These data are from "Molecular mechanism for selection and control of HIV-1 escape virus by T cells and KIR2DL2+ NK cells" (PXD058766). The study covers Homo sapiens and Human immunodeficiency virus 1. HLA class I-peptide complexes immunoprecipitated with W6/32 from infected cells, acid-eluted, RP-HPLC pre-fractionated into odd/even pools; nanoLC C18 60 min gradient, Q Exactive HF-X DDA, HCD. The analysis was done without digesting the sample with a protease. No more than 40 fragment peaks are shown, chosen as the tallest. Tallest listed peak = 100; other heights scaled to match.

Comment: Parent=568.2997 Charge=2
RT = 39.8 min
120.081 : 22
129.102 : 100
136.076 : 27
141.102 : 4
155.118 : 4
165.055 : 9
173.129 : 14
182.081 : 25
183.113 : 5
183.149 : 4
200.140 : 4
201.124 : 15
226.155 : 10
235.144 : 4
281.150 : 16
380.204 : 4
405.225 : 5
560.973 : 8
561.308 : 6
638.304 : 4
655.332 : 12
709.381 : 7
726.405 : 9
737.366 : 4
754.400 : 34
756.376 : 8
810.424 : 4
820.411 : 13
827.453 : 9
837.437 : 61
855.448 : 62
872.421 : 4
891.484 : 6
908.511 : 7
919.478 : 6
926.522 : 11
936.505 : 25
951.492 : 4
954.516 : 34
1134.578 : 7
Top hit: KNHFQVTVY
Confidence: very high, 99%
Mods: none
Elemental formula: C53H78N14O14
Theoretical neutral mass: 1134.5822 Da
Share of listed intensity explained: 64%
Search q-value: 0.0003
Protein: Myelin regulatory factor (MYRF, Q9Y2G1)
Protein positions: 399-407
Order not fixed by the main ion series: K1-H3, F4-Q5
Matched peaks: y1 at 182.081; y2 at 281.150; b3 at 380.204; b5 at 655.332; b6 at 754.400; b7 at 855.448; b8 at 954.516; b5-NH3 at 638.304; b6-NH3 at 737.366; b7-H2O at 837.437; b8-H2O at 936.505; a6 at 726.405; a7 at 827.453; a8 at 926.522; VT-CO internal at 173.129; VT-H2O internal at 183.113; VT internal at 201.124; imm. F at 120.081; imm. Y at 136.076